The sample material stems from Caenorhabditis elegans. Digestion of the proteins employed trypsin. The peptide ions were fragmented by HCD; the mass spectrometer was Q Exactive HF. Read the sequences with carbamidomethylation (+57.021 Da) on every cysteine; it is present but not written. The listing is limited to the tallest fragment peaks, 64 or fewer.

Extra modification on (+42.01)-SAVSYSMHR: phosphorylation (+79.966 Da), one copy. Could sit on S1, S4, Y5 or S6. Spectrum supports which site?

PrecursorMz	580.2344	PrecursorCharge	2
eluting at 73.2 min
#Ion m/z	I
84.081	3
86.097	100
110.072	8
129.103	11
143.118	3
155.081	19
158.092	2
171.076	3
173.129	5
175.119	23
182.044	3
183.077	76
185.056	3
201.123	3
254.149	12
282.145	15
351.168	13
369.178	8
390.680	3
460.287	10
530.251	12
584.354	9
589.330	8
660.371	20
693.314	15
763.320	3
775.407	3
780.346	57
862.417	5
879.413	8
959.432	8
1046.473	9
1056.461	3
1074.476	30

The evidence from y6 2+ at 390.680, y6 at 780.346 and y7 at 879.413 fits S1 and not S4. For y5 at 693.314, y6 at 780.346 and y7 at 879.413, S1 gives a match and placement on Y5 gives none. S1 fits y4 at 530.251, y5 at 693.314 and y6 at 780.346; the alternative, S6, fails to. The modification sits at S1, so the peptide is (+42.01)-S(+79.97)AVSYSMHR.

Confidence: near certain, 99%
Fragment assignments: 175.119 = y1 +R | 530.251 = y4 +SMH | 693.314 = y5 +Y | 780.346 = y6 +S | 390.680 = y6 2+ | 879.413 = y7 +V | 158.092 = y1-NH3 | 763.320 = y6-NH3 | 183.077 = b2-H3PO4 | 282.145 = b3-H3PO4 | 369.178 = b4-H3PO4 | 110.072 = imm H